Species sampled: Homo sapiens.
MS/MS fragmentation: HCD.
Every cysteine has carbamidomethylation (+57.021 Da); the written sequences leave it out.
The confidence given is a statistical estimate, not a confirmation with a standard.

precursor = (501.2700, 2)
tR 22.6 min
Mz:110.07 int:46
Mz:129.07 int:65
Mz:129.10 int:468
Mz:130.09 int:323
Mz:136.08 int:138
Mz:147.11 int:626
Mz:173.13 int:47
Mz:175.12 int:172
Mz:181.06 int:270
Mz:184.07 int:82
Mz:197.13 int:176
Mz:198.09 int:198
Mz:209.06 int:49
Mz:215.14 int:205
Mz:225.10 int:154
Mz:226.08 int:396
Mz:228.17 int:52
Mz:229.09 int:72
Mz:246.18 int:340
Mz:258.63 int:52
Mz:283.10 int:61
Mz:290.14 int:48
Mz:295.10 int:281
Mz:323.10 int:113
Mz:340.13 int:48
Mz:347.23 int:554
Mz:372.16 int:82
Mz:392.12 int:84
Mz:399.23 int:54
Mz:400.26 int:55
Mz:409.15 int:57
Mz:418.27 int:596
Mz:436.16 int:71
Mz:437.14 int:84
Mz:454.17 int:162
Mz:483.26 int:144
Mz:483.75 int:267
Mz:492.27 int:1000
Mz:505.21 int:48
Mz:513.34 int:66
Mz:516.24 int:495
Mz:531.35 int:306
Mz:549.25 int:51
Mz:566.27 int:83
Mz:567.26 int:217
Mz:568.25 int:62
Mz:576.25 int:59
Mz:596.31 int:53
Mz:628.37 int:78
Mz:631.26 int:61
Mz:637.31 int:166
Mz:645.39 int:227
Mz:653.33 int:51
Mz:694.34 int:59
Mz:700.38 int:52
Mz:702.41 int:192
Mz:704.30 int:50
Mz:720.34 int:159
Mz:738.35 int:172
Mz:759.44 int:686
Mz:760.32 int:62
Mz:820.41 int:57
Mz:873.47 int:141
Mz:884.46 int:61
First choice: QNGGNLATVK [90%]
Molecular formula: C41H72N14O15; Explained intensity: 63%; Protein's organism: Homo sapiens; Order not shown by the fragments: none
Peak labels: 129.10 y1-H2O | 130.09 y1-NH3 | 147.11 y1 | 225.10 b2-H2O | 226.08 b2-NH3 | 228.17 y2-H2O | 229.09 internal NGG | 246.18 y2 | 283.10 b3-NH3 | 340.13 b4-NH3 | 347.23 y3 | 400.26 y4-H2O | 418.27 y4 | 454.17 b5-NH3 | 492.27 parent-H2O++ | 513.34 y5-H2O | 531.35 y5 | 566.27 b6-H2O | 567.26 b6-NH3 | 628.37 y6-NH3 | 637.31 b7-H2O | 645.39 y6 | 702.41 y7 | 738.35 b8-H2O | 759.44 y8 | 873.47 y9